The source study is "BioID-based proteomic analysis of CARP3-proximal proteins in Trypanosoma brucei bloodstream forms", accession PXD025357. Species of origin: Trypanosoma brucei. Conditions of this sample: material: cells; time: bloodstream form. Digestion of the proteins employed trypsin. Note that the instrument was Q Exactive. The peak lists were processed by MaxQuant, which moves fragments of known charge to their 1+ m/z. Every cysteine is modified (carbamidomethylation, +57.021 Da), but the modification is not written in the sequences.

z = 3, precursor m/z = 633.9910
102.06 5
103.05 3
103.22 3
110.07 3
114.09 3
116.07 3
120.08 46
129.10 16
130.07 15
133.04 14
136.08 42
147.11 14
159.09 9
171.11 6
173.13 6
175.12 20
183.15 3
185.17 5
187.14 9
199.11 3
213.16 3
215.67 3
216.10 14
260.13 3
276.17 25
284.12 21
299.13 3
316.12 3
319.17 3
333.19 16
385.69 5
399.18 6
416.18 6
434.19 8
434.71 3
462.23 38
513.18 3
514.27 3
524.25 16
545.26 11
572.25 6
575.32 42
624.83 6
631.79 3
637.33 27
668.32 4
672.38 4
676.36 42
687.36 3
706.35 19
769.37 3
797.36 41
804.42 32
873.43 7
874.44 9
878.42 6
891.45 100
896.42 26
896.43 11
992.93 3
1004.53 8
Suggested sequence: SIHDALCVISQTIGETR - almost certain, 99%
Mods: only the fixed ones | Monoisotopic mass: 1898.9520 Da | Precursor error: -0.4 ppm | Bonds covered: 11 of 16 | Measured neutral mass: 1898.951 Da
Peak annotations:
m/z 102.06: immonium E
m/z 110.07: immonium H
m/z 133.04: immonium C(cam)
m/z 171.11: int. IG
m/z 173.13: a2
m/z 175.12: y1
m/z 185.17: int. VI-28
m/z 213.16: int. VI
m/z 216.10: int. SQ
m/z 276.17: y2
m/z 399.18: b7^2
m/z 462.23: y4
m/z 524.25: b5
m/z 575.32: y5
m/z 637.33: b6
m/z 676.36: y6
m/z 769.37: a7
m/z 797.36: b7
m/z 804.42: y7
m/z 873.43: y8-18
m/z 874.44: y8-17
m/z 878.42: b8-18
m/z 891.45: y8
m/z 896.43: b8
m/z 1004.53: y9